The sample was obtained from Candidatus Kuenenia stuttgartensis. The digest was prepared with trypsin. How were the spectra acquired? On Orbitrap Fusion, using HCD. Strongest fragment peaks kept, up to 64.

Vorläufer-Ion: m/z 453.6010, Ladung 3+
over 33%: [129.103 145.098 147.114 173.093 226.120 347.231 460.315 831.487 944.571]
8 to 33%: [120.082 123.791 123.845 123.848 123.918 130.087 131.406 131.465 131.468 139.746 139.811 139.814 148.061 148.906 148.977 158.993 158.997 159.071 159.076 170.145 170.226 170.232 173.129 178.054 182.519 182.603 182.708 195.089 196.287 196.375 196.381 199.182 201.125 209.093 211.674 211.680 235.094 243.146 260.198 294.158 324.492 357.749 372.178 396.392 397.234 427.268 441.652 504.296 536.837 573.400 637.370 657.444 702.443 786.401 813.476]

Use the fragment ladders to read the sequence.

From precursor m/z 453.6010 and charge 3+, the neutral mass comes to 1357.781 Da.

From a start of water plus a proton (19.018), the y ions read from the C-terminal end:
y1 147.114: +128.096 = K
y2 260.198: +113.084 = L/I
y3 347.231: +87.033 = S
y4 460.315: +113.084 = L/I
y5 573.400: +113.085 = L/I
y6 702.443: +129.043 = E
y7 831.487: +129.044 = E
y8 944.571: +113.084 = L/I
End of the y ladder to MH+: 414.22 = a gap, not read here

b-ion ladder, read starting at the N-terminus, from a single proton (1.007):
b2 173.093: +172.086 = a gap (could be A + T, in either order)
b? 786.401: +613.308 = a gap, not read here

Between the cleavages of b 173.093 and y 944.571, by the precursor mass: 242.13 = a gap (could be E + L/I, or K + N, in either order)

From these steps alone: <172.086><242.13>LEELLSLK. Mass does not tell L from I, so L stands for either.

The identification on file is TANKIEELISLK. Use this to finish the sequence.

172.086 Da is TA, whose residues add up to 172.085.
242.13 Da is NK, whose residues add up to 242.138.
Calculated mass 1357.782 Da; observed 1357.781 Da.

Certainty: very high, 99%
Fragment assignments:
- y1-18, 129.103
- y1-17, 130.087
- a2, 145.098
- y1, 147.114
- b2, 173.093
- y2, 260.198
- y3, 347.231
- int IEE, 372.178
- int ANKI, 427.268
- y4, 460.315
- y9^2, 536.837
- y5, 573.400
- y6, 702.443
- b7, 786.401
- y7-18, 813.476
- y7, 831.487
- y8, 944.571